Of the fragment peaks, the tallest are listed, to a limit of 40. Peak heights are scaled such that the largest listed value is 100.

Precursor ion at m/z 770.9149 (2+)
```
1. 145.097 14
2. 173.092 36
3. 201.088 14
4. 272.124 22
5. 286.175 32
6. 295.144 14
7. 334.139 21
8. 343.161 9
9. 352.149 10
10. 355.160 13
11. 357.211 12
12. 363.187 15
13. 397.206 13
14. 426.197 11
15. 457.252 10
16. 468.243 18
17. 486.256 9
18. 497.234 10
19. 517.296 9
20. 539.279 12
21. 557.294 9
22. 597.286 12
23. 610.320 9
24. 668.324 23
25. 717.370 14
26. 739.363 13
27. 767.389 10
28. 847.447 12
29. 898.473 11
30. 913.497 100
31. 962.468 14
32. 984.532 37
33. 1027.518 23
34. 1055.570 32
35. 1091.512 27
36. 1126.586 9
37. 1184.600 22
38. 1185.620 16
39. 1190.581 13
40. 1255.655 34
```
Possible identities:
  TAIAEAAPVAEAEAVK [99%]
Modifications: none
Molecular formula: C67H113N17O24
Monoisotopic mass: 1539.8144 Da
Precursor error: +0.5 ppm
Intensity explained: 64%
Backbone bonds with an ion: 8 of 15
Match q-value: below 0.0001
Source protein: histidine kinase (cheA, Q6MHS1)
Protein positions: 196-211
Stretches of unproven order: T1-A2, P8-V9, A10-E11, A12-K16
Labelled peaks: 145.097 = a2 | 173.092 = b2 | 201.088 = internal AE | 272.124 = internal AEA | 286.175 = b3 | 343.161 = internal AEAA | 357.211 = b4 | 397.206 = internal PVAE | 457.252 = y9++ | 468.243 = b5-H2O | 486.256 = b5 | 517.296 = y5 | 539.279 = b6-H2O | 557.294 = b6 | 597.286 = internal PVAEAE | 610.320 = b7-H2O | 717.370 = y7 | 913.497 = y9 | 984.532 = y10 | 1055.570 = y11 | 1184.600 = y12 | 1255.655 = y13
Likely co-fragmented peptide: TSYVEDANM[Oxidation]LQVR (2+), giving 352.149 = b3 | 847.447 = y7 | 962.468 = y8 | 1091.512 = y9 | 1190.581 = y10

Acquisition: Sample details: organism: Bdellovibrio bacteriovorus; material: cells; extract: whole cell extract; method: Q Exactive, HCD, 120 min gradient. Enzyme: trypsin. Fragmentation mode: HCD.